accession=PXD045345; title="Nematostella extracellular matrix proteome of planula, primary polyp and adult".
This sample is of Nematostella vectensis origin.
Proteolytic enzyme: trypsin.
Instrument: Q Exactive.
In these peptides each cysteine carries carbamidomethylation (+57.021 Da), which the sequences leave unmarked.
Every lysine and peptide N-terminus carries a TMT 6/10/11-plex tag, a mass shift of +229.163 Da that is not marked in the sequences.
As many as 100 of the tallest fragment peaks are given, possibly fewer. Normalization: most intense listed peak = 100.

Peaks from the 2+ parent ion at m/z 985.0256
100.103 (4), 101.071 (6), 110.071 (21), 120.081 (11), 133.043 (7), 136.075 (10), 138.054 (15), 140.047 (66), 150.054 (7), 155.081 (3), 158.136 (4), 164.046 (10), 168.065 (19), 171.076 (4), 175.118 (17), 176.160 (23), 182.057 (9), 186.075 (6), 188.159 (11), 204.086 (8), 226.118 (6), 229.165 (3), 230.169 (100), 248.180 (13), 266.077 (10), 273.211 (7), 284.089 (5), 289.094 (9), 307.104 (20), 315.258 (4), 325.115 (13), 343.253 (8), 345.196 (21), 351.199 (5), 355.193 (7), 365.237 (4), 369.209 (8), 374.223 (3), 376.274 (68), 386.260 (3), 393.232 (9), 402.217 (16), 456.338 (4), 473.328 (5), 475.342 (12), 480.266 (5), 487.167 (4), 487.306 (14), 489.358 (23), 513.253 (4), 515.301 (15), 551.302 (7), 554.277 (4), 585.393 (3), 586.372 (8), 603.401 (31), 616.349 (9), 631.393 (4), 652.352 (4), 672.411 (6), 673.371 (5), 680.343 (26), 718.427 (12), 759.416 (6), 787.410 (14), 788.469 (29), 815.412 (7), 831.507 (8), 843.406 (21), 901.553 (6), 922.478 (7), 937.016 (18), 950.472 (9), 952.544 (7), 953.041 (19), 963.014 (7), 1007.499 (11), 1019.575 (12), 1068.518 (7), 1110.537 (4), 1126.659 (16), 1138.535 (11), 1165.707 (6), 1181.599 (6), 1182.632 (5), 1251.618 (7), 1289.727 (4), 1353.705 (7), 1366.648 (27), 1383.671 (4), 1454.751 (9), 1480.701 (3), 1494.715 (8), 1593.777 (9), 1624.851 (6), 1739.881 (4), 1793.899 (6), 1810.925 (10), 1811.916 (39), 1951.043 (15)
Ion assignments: 101.071: Q immonium | 136.075: Y immonium | 230.169: tag ion | 345.196: b_1+ | 374.223: a_2+ | 376.274: y_1+ | 402.217: b_2+ | 475.342: y_2+ | 487.306: a_3+ | 515.301: b_3+ | 585.393: y_3-H2O+ | 586.372: y_3-NH3+ | 603.401: y_3+ | 616.349: b_4+ | 673.371: b_5+ | 718.427: y_4+ | 759.416: a_6+ | 787.410: b_6+ | 831.507: y_5+ | 922.478: a_7+ | 950.472: b_7+ | 1007.499: b_8+ | 1019.575: y_7+ | 1110.537: a_9+ | 1138.535: b_9+ | 1182.632: y_8+ | 1251.618: b_10+ | 1353.705: y_10+ | 1366.648: b_11+ | 1454.751: y_11+ | 1494.715: b_12+ | 1593.777: b_13+ | 1624.851: y_13+
Putative peptide: N[Deamidated]GLTGNYGMLDQVK, very strong, 99%
Molecular formula: C80[13C]8H143N19[15N]2O27S; Intensity explained: 41%; Cleavages seen: 13 of 13; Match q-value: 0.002; Species: Nematostella vectensis; Neutral mass: 1968.037 Da; Order not shown by the fragments: none